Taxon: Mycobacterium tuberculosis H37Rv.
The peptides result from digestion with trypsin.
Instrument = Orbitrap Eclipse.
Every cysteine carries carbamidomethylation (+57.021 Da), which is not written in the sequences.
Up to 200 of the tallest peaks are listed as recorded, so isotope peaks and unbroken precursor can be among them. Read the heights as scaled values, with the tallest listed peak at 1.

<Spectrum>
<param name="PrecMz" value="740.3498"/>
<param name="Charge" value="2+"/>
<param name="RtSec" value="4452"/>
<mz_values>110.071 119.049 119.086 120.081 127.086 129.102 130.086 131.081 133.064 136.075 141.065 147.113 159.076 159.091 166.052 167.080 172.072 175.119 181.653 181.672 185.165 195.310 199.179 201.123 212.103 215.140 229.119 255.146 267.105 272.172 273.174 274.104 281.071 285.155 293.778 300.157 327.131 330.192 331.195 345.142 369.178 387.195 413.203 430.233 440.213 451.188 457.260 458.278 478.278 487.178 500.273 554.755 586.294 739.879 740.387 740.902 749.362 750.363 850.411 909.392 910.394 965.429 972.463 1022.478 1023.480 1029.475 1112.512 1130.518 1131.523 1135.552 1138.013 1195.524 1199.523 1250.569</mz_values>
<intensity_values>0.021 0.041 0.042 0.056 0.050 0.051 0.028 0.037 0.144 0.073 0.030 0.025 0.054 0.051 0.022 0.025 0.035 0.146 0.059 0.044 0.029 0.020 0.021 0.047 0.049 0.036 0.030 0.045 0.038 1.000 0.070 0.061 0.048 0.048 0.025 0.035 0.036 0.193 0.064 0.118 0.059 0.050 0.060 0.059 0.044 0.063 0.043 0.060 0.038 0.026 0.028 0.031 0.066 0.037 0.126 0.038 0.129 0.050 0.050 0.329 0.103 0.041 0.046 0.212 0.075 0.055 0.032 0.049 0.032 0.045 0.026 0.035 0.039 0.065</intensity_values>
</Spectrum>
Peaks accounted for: y(1) +R = 175.119, y(2) +P = 272.172, y(3) +D = 387.195, y(5) +AQ = 586.294, y(6) +Y = 749.362, y(7) +C = 909.392, y(8) +L = 1022.478, y(9) +L = 1135.552, y(10) +D = 1250.569, b(2) +AS = 159.076, b(4) +AD = 345.142, b(9) = 965.429, y(2)-NH3 = 255.146, b(2)-H2O = 141.065, b(3)-H2O = 212.103, b(4)-H2O = 327.131, b(5)-H2O = 440.213, a(2) = 131.081, int. DL-CO = 201.123, int. DL = 229.119, int. SAD = 274.104, int. ADL = 300.157, Y immonium = 136.075, y(2) iso1 = 273.174, y(6) iso1 = 750.363, y(7) iso1 = 910.394, y(8) iso1 = 1023.480
Proposed peptides:
  ASADLLCYAQDPR [99%]
Formula: C62H98N18O22S
Monoisotopic mass: 1478.6824 Da
Matched intensity: 57%
Backbone bonds with an ion: 11 of 12
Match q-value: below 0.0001
Species: Mycobacterium tuberculosis
Order not fixed by the main ion series: A1-S2